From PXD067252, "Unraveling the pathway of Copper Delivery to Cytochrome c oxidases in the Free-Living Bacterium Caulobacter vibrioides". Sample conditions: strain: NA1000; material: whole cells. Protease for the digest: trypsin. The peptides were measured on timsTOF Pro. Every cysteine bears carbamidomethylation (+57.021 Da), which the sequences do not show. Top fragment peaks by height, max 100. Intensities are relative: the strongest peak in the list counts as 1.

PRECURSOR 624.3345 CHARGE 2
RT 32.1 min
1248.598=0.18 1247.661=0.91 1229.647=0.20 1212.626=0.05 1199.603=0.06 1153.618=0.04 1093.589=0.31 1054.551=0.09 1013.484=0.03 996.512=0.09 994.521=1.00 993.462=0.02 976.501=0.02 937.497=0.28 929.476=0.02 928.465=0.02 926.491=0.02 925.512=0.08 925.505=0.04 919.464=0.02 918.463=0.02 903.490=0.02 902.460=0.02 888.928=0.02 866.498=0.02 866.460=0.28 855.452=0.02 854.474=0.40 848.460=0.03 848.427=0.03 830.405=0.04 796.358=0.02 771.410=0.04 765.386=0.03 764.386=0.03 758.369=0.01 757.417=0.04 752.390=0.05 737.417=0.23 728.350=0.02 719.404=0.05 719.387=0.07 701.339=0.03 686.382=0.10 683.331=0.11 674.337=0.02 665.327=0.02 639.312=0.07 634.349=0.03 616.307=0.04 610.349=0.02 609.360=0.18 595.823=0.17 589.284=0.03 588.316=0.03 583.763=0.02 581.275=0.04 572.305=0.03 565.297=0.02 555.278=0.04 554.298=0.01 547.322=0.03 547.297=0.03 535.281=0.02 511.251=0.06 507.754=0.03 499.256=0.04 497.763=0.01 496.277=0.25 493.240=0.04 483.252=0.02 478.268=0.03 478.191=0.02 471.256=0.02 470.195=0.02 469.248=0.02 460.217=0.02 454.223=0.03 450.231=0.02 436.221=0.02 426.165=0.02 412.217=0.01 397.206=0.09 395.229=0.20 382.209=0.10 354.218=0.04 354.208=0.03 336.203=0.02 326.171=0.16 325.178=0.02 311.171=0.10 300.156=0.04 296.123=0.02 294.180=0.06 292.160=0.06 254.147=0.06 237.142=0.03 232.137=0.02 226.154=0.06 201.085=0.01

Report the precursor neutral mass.
Subtract 1.00728 from the m/z and multiply the result by 2: 1246.654 Da.

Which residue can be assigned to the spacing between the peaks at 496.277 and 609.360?
A residue mass of 113.084, that of leucine or isoleucine (L/I), matches the observed gap of 113.083.

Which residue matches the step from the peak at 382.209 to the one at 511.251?
Subtraction gives 129.042, which matches the residue mass of glutamate (E) (129.043).

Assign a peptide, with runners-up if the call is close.
GPVGAEQLTTFK (confidence 0.99)

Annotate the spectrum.
internal AE: 201.085
a3+: 226.154
b3+: 254.147
y2+: 294.180
b4+: 311.171
b5+: 382.209
y3+: 395.229
y8++: 469.248
y4-H2O+: 478.268
b6-H2O+: 493.240
y4+: 496.277
y9++: 497.763
b6+: 511.251
y10++: 547.297
y11++: 595.823
y5+: 609.360
b7+: 639.312
y6-H2O+: 719.404
y6+: 737.417
b8+: 752.390
y7+: 866.460
y8+: 937.497
y9-H2O+: 976.501
y9+: 994.521
y10+: 1093.589
prec+: 1247.661

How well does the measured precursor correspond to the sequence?
m/z (calc) = 624.3352; error = -1.0 ppm.

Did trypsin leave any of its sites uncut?
There are none.